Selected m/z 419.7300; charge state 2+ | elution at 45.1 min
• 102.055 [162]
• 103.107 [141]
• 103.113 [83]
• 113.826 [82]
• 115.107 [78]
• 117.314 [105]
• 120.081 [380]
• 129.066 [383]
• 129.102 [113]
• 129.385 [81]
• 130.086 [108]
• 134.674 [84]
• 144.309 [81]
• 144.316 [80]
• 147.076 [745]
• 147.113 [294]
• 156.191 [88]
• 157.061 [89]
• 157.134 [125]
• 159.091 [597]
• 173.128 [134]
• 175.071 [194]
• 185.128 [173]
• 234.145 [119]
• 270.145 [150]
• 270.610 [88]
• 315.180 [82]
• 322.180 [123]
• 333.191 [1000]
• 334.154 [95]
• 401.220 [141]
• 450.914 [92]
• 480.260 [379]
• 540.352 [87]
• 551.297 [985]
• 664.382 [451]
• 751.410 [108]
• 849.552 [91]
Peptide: SSLAFWK (almost certain, 99%)
Mods: none
Chemical formula: C41H59N9O10
Error: +8.3 ppm
Intensity explained: 72%
Bond coverage: 6 of 6
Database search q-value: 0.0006
Source protein: Beta-2-glycoprotein 1 (APOH, P02749)
Species: Homo sapiens
Measured neutral mass: 837.445 Da
Specificity: one end was not made by the enzyme
Peaks accounted for: 147.113 (y1 +K), 333.191 (y2 +W), 480.260 (y3 +F), 551.297 (y4 +A), 664.382 (y5 +L), 751.410 (y6 +S), 175.071 (b2 +SS), 129.102 (y1-H2O), 130.086 (y1-NH3), 315.180 (y2-H2O), 157.061 (b2-H2O), 270.145 (b3-H2O), 147.076 (a2), 157.134 (internal-LA-CO), 185.128 (internal-LA), 334.154 (internal-FW), 120.081 (F immonium), 159.091 (W immonium)

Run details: Sample species: Homo sapiens. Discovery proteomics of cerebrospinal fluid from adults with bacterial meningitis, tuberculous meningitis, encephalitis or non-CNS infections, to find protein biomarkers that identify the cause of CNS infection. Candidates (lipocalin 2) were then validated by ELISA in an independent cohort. Conditions of this sample: material: cerebrospinal fluid. Protein cleavage by trypsin. Tandem mass spectra were obtained on Q Exactive HF.